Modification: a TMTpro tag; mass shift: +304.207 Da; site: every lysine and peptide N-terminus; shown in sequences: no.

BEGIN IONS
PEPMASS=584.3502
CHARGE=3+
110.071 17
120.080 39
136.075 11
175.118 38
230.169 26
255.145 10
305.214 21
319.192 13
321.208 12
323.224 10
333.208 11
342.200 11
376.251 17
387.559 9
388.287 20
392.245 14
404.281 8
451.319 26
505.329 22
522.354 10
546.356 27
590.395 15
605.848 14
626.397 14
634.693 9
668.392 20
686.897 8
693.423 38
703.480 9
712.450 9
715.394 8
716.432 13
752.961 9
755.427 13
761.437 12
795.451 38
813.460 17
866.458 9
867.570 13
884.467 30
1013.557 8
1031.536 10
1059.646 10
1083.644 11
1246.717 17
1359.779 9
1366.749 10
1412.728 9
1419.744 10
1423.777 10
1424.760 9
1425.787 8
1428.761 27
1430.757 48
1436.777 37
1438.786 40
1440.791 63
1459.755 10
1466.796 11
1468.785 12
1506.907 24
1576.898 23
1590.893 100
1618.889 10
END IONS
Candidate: SIYSEFLKR, 99%
Modifications: only the fixed ones
Formula: C69[13C]14H133N15[15N]4O21
Monoisotopic mass: 1750.0275 Da
Intensity explained: 25%
Protein's organism: Mus musculus
Ion assignments:
  120.080 imm F
  136.075 imm Y
  175.118 y1
  305.214 intact tag
  392.245 b1
  505.329 b2
  590.395 y2-NH3
  668.392 b3
  703.480 y3-NH3
  755.427 b4
  866.458 b5-H2O
  867.570 y4
  884.467 b5
  1031.536 b6
  1083.644 y6
  1246.717 y7
  1359.779 y8

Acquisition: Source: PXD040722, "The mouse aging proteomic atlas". The sample originates from Mus musculus. Recorded for this sample: strain: C57BL/6J; genotype: wild type; mixed in run: ages 6, 15, 24 and 30 months. Protease used: trypsin. MS used: Orbitrap Fusion Lumos.